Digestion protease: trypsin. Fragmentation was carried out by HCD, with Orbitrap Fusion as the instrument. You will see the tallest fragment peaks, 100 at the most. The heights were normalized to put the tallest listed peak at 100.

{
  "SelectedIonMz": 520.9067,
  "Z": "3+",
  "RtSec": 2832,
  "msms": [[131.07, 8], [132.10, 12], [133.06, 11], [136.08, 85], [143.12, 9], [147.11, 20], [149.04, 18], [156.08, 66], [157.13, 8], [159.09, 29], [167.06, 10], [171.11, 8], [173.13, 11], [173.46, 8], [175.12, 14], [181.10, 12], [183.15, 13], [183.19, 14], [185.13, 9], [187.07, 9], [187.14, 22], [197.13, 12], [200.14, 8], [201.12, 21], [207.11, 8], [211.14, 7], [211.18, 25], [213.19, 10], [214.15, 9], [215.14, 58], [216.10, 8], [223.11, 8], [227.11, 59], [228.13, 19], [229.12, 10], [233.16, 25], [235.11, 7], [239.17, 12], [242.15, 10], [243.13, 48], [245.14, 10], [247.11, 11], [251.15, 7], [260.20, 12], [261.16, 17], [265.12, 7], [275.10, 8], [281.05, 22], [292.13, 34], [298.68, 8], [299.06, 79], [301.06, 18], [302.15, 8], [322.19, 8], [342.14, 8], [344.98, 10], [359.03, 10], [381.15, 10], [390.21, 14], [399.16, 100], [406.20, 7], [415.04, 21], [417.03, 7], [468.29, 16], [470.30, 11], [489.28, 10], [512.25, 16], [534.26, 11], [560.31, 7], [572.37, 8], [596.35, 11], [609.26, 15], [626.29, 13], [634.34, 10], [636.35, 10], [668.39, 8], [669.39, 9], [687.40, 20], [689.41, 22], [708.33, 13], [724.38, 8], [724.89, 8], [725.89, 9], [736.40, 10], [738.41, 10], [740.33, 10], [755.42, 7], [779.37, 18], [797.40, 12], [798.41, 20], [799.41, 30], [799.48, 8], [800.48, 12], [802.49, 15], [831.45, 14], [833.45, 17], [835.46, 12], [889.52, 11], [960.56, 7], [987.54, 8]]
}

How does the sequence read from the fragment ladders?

Taking the precursor at m/z 520.9067 with its charge of 3+, we get a neutral mass of 1559.698 Da.

With water plus a proton (19.018) as the starting point, the y ladder from the C-terminus reads:
y1 156.08: +137.06 = H
y2 227.11: +71.03 = A
y3 342.14: +115.03 = D
y4 399.16: +57.02 = G
y5 512.25: +113.09 = L/I
y6 626.29: +114.04 = N
y7 740.33: +114.04 = N
End of the y ladder to MH+: 820.38 = unidentified residues

The b ladder begins at 1.007 (a proton) and is read from the N-terminus:
b2 243.13: +242.12 = perhaps E + L/I, or K + N (order unknown)
b3 406.20: +163.07 = Y
b4 534.26: +128.06 = Q

Between the cleavages of b 534.26 and y 740.33, by the precursor mass: 287.12 = perhaps M + R, or T + W (order unknown)

What the steps support is [gap 242.12]YQ[gap 287.12]NNLGDAH; they leave the rest open. Any L could be I.

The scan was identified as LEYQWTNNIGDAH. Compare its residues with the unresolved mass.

Gap 242.12 -> LE (242.127)
Gap 287.12 -> WT (287.127)
Peptide mass: 1559.700 Da (calculated).

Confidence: confident, 99%
Peak identities: 136.08 (imm. Y) | 156.08 (y1) | 159.09 (imm. W) | 215.14 (a2) | 227.11 (y2) | 243.13 (b2) | 342.14 (y3) | 381.15 (y4-H2O) | 399.16 (y4) | 406.20 (b3) | 512.25 (y5) | 534.26 (b4) | 609.26 (y6-NH3) | 626.29 (y6) | 740.33 (y7)